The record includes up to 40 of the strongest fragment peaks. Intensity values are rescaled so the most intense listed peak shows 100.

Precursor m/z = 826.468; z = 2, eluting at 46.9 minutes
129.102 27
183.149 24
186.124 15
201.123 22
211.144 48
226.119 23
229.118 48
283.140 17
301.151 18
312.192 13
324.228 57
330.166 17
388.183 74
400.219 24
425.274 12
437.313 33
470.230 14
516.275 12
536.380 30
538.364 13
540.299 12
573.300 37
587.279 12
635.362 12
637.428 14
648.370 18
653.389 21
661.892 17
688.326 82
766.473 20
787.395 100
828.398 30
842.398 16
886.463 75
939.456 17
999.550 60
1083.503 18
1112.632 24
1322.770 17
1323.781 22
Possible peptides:
#1 VETPLLLVVN[Deamidated]GKPQGS [99%]
Elemental formula: C74H126N18O24; Matched intensity: 84%; From protein: Tetratricopeptide repeat protein 5 (TTC5, Q8N0Z6); Position in protein: 410-425; Protein's organism: Homo sapiens; Measured neutral mass: 1650.921 Da; Stretches of unproven order: V1-E2, P4-L5, P13-S16
Ion assignments: PL-CO internal 183.149 | GK internal 186.124 | a2 201.123 | PL internal 211.144 | PQ internal 226.119 | b2 229.118 | PQG internal 283.140 | N[Deamidated]GK internal 301.151 | TPL internal 312.192 | PLL internal 324.228 | b3 330.166 | y4 388.183 | VN[Deamidated]GK internal 400.219 | TPLL internal 425.274 | PLLL internal 437.313 | y5 516.275 | PLLLV internal 536.380 | b5 540.299 | y6 573.300 | b6 653.389 | y13(2+) 661.892 | y7 688.326 | b7 766.473 | y8 787.395 | y9 886.463 | y10 999.550 | y11 1112.632 | y13 1322.770 | y13+i 1323.781

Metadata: Derived from Homo sapiens. Fragmentation was carried out by HCD.